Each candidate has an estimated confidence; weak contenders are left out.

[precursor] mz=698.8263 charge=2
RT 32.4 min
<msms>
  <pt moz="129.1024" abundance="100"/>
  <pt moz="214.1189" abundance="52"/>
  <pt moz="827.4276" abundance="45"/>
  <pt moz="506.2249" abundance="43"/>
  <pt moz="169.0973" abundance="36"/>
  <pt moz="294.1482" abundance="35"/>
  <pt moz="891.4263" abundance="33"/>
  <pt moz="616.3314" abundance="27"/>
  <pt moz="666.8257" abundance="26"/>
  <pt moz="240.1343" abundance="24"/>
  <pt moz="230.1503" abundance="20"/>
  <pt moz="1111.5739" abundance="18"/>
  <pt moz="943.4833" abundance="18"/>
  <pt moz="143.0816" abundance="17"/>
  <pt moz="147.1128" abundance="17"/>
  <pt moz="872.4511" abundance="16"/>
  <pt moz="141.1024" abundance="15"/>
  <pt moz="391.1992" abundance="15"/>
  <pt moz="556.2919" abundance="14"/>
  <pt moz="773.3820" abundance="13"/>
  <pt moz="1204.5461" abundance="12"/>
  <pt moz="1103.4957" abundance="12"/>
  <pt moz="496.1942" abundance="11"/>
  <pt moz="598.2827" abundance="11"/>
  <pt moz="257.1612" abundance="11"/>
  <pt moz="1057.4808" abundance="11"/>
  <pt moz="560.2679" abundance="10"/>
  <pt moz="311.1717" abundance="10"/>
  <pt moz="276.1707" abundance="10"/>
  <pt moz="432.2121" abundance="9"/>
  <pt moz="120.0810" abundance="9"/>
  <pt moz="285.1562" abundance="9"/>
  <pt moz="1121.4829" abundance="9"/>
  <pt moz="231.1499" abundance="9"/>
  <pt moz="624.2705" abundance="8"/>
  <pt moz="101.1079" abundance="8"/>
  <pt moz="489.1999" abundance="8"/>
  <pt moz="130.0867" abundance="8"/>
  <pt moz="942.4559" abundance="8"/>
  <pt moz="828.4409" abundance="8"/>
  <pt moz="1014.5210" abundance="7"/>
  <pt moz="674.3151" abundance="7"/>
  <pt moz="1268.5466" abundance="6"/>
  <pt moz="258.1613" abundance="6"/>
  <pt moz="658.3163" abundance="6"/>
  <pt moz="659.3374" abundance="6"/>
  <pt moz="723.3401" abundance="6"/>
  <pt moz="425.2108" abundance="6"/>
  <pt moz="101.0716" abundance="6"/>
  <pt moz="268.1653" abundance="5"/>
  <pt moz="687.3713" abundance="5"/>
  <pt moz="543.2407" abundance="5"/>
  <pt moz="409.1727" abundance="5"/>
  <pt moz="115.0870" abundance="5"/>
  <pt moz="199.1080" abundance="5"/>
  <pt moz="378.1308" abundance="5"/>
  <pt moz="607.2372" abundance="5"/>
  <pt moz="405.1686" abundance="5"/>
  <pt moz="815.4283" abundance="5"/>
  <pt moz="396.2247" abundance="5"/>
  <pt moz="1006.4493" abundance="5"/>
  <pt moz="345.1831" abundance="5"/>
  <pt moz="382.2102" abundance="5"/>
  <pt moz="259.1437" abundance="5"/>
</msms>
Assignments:
Imm-Q: 101.0716
a1: 101.1079
Imm-F: 120.0810
y1-H2O: 129.1024
y1-NH3: 130.0867
y1: 147.1128
y2-CH4SO: 230.1503
b2-H2O: 258.1613
b2-NH3: 259.1437
internal PAV: 268.1653
b2: 276.1707
y2: 294.1482
internal FDD: 378.1308
b3: 391.1992
internal PAVQ: 396.2247
y3: 409.1727
y4-CH4SO: 432.2121
b4-NH3: 489.1999
b4: 506.2249
y5-CH4SO: 560.2679
internal PAVQSD: 598.2827
y5-NH3: 607.2372
y5: 624.2705
y6-CH4SO: 659.3374
parent-CH4SO++: 666.8257
b6: 674.3151
y6: 723.3401
b7: 773.3820
y8-CH4SO: 827.4276
y8: 891.4263
y9-CH4SO: 942.4559
y9: 1006.4493
y10-CH4SO: 1057.4808
b10: 1103.4957
y10: 1121.4829
y11-CH4SO: 1204.5461
y11: 1268.5466
Peptide matches:
#1 KFDDPAVQSDM[Oxidation]K 0.99
Mods: oxidation on M11 | Molecular formula: C59H93N15O22S | Calculated monoisotopic mass: 1395.6340 Da | Precursor error: +2.9 ppm | Cleavages seen: 9 of 11 | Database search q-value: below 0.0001 | Protein match: Heat shock protein hsp-1 (hsp-1, P09446) | Location: 77-88 | Taxon: Caenorhabditis elegans | Measured neutral mass: 1395.638 Da | Residues whose order the peaks leave open: P5-A6, Q8-S9

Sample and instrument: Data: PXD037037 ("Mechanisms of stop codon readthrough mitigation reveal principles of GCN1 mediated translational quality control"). Organisms in this study: Caenorhabditis elegans and Homo sapiens. Protein digestion was performed with trypsin. Mass spectrometer: Q Exactive HF. Fragmentation method: HCD.